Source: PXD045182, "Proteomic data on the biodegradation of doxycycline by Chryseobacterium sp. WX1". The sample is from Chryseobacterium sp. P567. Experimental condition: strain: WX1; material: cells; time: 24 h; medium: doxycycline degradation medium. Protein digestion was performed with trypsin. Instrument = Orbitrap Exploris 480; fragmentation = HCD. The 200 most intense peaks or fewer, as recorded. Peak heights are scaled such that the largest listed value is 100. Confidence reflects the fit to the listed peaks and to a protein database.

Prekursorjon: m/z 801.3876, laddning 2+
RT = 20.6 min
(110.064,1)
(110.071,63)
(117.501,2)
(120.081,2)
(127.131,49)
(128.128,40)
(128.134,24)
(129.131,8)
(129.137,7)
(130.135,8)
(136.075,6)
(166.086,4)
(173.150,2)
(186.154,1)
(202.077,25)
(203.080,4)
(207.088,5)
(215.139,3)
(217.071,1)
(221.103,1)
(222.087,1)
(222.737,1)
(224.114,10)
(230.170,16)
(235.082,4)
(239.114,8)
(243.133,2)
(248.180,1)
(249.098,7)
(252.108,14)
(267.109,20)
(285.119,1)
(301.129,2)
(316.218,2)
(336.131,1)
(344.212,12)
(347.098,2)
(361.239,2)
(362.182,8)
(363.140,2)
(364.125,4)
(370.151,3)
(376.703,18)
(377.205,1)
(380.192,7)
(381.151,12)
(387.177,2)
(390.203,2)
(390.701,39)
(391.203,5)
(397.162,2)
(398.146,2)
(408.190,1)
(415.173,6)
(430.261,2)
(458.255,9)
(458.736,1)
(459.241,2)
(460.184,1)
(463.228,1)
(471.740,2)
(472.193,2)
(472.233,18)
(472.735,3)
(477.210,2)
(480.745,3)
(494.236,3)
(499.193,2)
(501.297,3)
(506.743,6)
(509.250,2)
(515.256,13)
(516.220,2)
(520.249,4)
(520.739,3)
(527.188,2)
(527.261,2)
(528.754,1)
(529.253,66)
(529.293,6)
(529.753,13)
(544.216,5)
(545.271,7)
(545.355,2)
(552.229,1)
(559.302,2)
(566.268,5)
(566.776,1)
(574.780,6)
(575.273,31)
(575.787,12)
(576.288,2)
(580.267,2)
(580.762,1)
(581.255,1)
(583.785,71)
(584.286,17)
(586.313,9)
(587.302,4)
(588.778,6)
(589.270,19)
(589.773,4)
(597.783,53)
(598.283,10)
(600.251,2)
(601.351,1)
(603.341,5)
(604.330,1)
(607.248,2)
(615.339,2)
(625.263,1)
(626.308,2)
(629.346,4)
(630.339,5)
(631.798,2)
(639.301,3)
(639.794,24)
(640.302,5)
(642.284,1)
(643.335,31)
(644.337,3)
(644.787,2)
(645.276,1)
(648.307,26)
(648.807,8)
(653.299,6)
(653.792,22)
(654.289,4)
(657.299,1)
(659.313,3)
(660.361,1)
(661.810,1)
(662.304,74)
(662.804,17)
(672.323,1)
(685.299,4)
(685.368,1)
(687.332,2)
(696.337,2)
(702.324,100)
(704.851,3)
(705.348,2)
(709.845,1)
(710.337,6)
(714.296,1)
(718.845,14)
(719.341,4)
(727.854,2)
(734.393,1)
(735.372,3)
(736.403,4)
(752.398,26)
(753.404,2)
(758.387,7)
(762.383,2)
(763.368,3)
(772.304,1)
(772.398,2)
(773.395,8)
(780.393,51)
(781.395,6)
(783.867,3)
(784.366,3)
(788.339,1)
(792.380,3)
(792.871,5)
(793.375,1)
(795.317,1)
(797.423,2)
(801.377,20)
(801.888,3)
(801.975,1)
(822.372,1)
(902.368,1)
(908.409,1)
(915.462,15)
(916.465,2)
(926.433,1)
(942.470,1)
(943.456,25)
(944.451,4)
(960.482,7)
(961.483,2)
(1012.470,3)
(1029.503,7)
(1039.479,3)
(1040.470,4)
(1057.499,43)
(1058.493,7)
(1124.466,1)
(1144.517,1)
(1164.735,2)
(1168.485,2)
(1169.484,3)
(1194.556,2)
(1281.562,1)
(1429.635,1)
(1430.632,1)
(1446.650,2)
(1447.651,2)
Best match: [TMT6plex]-NNAGGHYNHELF 99%
Modified residues: a TMT 6/10/11-plex tag on the N-terminus
Theoretical neutral mass: 1600.7585 Da
Intensity explained: 64%
Bonds covered: 11 of 11
Fragment matches: 662.304 = b10^2 | 529.253 = b8^2 | 110.071 = H immonium | 597.783 = b9^2 | 780.393 = b6 | 127.131 = reporter | 1057.499 = b8 | 128.128 = reporter | 390.701 = b6^2 | 643.335 = b5 | 752.398 = a6 | 943.456 = b7 | 128.134 = reporter | 653.792 = b10-NH3^2 | 267.109 = internal HE | 589.270 = b9-NH3^2 | 472.233 = b7^2 | 662.804 = b10^2 M+1 | 230.170 = intact tag | 915.462 = a7 | 718.845 = b11^2 | 252.108 = internal NH | 529.753 = b8^2 M+1 | 381.151 = internal NHE | 344.212 = b1 | 598.283 = b9^2 M+1 | 224.114 = internal NH-CO | 458.255 = b2 | 586.313 = b4 | 129.131 = reporter | 239.114 = internal HE-CO | 130.135 = reporter | 362.182 = internal HEL-H2O | 545.271 = y4 | 129.137 = reporter | 1058.493 = b8 M+1 | 249.098 = internal HE-H2O | 1029.503 = a8 | 380.192 = internal HEL | 653.299 = b10-H2O^2 | 588.778 = b9-H2O^2 | 136.075 = Y immonium | 415.173 = internal HYN | 529.293 = b3 | 781.395 = b6 M+1 | 710.337 = b11-NH3^2 | 792.871 = prec-NH3^2 | 544.216 = internal YNHE | 391.203 = b6^2 M+1 | 1040.470 = b8-NH3 | 520.249 = b8-H2O^2 | 944.451 = b7 M+1 | 654.289 = b10-NH3^2 M+1 | 166.086 = y1 | 719.341 = b11^2 M+1 | 589.773 = b9-NH3^2 M+1 | 763.368 = b6-NH3 | 501.297 = a3 | 472.735 = b7^2 M+1 | 215.139 = internal EL-CO | 494.236 = internal NHEL | 792.380 = prec-H2O^2 | 644.337 = b5 M+1 | 520.739 = b8-NH3^2 | 659.313 = y5 | 1039.479 = b8-H2O | 430.261 = a2 | 753.404 = a6 M+1 | 316.218 = a1 | 1194.556 = b9 | 527.261 = y4-H2O | 615.339 = a5 | 626.308 = b5-NH3 | 120.081 = F immonium | 243.133 = internal EL | 390.203 = y3-H2O | 916.465 = a7 M+1 | 301.129 = internal HY | 363.140 = internal NHE-H2O | 762.383 = b6-H2O | 472.193 = internal GHYN | 822.372 = y6 | 926.433 = b7-NH3 | 793.375 = prec-NH3^2 M+1 | 552.229 = internal HYNH | 709.845 = b11-H2O^2 | 642.284 = y5-NH3 | 1144.517 = y10 | 463.228 = b7-H2O^2